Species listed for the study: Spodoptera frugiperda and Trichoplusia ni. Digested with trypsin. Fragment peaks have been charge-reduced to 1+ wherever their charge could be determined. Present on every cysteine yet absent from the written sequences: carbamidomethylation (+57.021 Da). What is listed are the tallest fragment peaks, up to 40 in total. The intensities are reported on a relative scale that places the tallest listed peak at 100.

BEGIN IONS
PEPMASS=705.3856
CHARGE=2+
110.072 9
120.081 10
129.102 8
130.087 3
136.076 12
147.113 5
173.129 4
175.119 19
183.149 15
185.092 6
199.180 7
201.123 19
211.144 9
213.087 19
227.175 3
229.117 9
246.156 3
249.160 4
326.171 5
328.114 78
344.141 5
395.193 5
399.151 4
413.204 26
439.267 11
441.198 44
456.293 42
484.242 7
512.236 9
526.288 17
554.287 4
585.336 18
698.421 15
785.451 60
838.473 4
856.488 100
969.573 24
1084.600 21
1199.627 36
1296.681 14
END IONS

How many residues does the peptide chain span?
Number of residues: 13.

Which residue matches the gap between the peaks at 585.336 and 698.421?
For a gap of 113.085, the match is leucine or isoleucine (L/I), with residue mass 113.084.

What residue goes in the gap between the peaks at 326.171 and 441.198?
Observed 115.027, residue mass 115.027, matched to aspartate (D).

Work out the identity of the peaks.
175.119,y1
246.156,y2
456.293,y4
585.336,y5
698.421,y6
785.451,y7
856.488,y8
969.573,y9
1084.600,y10
1199.627,y11
1296.681,y12
211.144,b2
326.171,b3
441.198,b4
554.287,b5
439.267,y4-NH3
838.473,y8-H2O
183.149,a2
413.204,a4
526.288,a5
173.129,int. SI-CO
185.092,int. PD-CO
201.123,int. SI
213.087,int. PD
229.117,int. DI
328.114,int. PDD
512.236,int. PDDIA

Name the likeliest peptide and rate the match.
1) LPDDIASIEPLAR (very high)

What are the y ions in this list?
y1, y2, y4, y5, y6, y7, y8, y9, y10, y11 and y12.

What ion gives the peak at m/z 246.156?
Assignment for m/z 246.156: y2, i.e. the last 2 residues (AR), charge 1+.

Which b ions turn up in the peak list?
b2, b3, b4 and b5.

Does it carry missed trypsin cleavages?
None present.